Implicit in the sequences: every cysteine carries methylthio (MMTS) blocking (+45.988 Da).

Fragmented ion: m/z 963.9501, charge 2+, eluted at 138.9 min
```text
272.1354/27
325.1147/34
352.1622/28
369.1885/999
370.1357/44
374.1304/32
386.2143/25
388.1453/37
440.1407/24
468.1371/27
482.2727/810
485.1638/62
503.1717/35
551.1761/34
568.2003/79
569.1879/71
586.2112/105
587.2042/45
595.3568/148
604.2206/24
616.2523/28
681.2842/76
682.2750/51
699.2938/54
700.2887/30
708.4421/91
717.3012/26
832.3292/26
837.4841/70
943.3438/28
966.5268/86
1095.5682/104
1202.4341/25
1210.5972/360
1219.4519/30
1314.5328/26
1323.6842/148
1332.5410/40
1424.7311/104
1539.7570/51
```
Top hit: ESGNDTIDEEELILPN[Ammonia-loss]R
Probability: 0.70
Could also be: anything else 0.30
Observed mass: 1925.886 Da
Fragment annotation:
| m/z | ion |
|---|---|
| 272.1354 | y2 |
| 352.1622 | y3-NH3 |
| 369.1885 | y3 |
| 370.1357 | b4-H2O |
| 374.1304 | internal-SGND |
| 388.1453 | b4 |
| 482.2727 | y4 |
| 485.1638 | b5-H2O |
| 503.1717 | b5 |
| 586.2112 | b6-H2O |
| 595.3568 | y5 |
| 604.2206 | b6 |
| 699.2938 | b7-H2O |
| 708.4421 | y6 |
| 717.3012 | b7 |
| 832.3292 | b8 |
| 837.4841 | y7 |
| 966.5268 | y8 |
| 1095.5682 | y9 |
| 1202.4341 | b11-NH3 |
| 1210.5972 | y10 |
| 1219.4519 | b11 |
| 1314.5328 | b12-H2O |
| 1323.6842 | y11 |
| 1332.5410 | b12 |
| 1424.7311 | y12 |
| 1539.7570 | y13 |

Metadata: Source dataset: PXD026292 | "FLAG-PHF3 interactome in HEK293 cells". Sample origin: Homo sapiens. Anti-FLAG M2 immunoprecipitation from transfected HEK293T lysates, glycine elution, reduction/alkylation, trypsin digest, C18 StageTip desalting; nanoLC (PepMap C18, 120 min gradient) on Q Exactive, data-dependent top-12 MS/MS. Protein digestion was performed with trypsin. The measurements used Q Exactive as the mass spectrometer and HCD for fragmentation.